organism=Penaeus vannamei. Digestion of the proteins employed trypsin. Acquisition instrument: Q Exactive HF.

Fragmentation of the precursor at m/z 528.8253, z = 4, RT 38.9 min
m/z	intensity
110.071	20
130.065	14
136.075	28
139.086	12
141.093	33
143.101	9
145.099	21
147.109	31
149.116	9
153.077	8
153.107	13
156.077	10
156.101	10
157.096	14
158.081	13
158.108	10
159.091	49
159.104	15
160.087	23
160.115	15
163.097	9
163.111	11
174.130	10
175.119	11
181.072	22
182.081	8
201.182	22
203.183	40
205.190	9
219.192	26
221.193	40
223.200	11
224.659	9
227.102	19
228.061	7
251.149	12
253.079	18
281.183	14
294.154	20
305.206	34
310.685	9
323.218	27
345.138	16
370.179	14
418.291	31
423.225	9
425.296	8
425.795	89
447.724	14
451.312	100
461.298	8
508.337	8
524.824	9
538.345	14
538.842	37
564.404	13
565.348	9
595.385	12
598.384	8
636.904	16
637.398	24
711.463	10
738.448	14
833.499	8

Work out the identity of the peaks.
451.312 y_1 +K[+304.2054] | 418.291 b_1 +[+304.2054]-I | 425.795 b_2 2+ +K[+304.2054] | 538.842 b_4 2+ +PE | 595.385 b_5 2+ +L | 738.448 b_8 2+ +TAN | 310.685 y_2-NH3 2+ | 636.904 b_6-H2O 2+ | 159.091 imm W | 305.206 intact tag

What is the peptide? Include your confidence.
  [+304.2054]-IK[+304.2054]PELTANWK[+304.2054]	0.99

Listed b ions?
b1, b2, b4, b5 and b8.

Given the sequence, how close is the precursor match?
-7.1 ppm, based on a calculated m/z of 528.8290.

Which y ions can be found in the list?
y1.

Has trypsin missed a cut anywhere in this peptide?
It has none.